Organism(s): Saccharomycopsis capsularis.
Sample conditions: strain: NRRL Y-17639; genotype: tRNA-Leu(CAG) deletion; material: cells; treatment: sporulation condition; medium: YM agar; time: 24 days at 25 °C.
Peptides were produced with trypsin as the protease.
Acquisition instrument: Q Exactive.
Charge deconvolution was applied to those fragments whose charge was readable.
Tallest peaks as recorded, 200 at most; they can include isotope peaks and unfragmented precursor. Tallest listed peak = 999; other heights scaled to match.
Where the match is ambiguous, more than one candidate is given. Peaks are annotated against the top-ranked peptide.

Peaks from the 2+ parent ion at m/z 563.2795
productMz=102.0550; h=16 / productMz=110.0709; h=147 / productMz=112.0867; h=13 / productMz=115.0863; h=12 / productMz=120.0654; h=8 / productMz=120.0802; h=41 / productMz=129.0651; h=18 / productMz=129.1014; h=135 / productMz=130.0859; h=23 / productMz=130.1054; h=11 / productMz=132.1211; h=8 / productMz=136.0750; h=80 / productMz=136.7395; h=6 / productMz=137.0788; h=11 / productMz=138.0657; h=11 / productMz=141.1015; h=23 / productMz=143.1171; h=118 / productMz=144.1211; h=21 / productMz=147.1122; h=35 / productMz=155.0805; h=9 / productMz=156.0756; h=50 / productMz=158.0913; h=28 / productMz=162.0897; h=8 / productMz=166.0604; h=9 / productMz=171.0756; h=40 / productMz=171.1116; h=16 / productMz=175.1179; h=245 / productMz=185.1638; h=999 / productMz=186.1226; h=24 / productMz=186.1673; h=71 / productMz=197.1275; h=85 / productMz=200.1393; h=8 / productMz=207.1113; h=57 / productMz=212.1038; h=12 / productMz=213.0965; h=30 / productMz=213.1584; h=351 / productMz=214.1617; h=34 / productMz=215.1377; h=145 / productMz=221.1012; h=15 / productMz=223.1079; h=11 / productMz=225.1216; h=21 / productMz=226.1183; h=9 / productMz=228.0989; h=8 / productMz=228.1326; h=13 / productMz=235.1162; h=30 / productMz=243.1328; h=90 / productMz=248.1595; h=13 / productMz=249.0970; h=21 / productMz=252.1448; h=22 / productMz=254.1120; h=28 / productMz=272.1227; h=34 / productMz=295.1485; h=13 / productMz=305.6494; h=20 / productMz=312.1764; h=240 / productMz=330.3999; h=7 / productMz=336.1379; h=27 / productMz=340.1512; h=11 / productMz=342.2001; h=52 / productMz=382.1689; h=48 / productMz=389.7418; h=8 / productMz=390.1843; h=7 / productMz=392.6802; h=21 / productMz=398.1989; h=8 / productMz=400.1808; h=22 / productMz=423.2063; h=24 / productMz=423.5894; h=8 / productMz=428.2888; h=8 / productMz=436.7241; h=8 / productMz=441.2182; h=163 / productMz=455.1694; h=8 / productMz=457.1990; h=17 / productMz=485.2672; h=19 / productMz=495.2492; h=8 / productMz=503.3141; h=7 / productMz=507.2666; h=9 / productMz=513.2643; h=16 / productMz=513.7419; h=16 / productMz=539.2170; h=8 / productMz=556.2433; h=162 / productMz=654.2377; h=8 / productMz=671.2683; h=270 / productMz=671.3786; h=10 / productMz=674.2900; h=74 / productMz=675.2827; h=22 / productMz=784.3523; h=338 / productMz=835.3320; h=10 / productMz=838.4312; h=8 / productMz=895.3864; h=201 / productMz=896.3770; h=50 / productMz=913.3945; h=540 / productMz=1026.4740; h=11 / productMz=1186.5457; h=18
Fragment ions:
* 185.1638 = a2+
* 913.3945 = y7+
* 213.1584 = b2+
* 784.3523 = y6+
* 671.2683 = y5+
* 175.1179 = y1+
* 312.1764 = y2+
* 895.3864 = y7-H2O+
* 441.2182 = y3+
* 556.2433 = y4+
* 110.0709 = immonium H
* 215.1377 = internal IE-CO
* 243.1328 = internal IE
* 186.1673 = a2+ 13C
* 342.2001 = b3+
* 214.1617 = b2+ 13C
* 158.0913 = y1-NH3+
* 336.1379 = y5++
* 423.2063 = y3-H2O+
* 392.6802 = y6++
* 225.1216 = internal IE-H2O
* 457.1990 = y7++
* 513.7419 = y8++
* 102.0550 = immonium E
* 112.0867 = immonium R-NH3
* 295.1485 = y2-NH3+
* 1026.4740 = y8+
* 654.2377 = y5-NH3+
* 539.2170 = y4-NH3+
Best match: VIEIDDEHR (confidence 99%)
Mods: none
Chemical formula: C47H76N14O18
Theoretical neutral mass: 1124.5462 Da
Matched intensity: 74%
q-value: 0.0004
From protein: 40S ribosomal protein S6 (DASC09_037600, A0AAV5QPE7)
Residues whose order the peaks leave open: none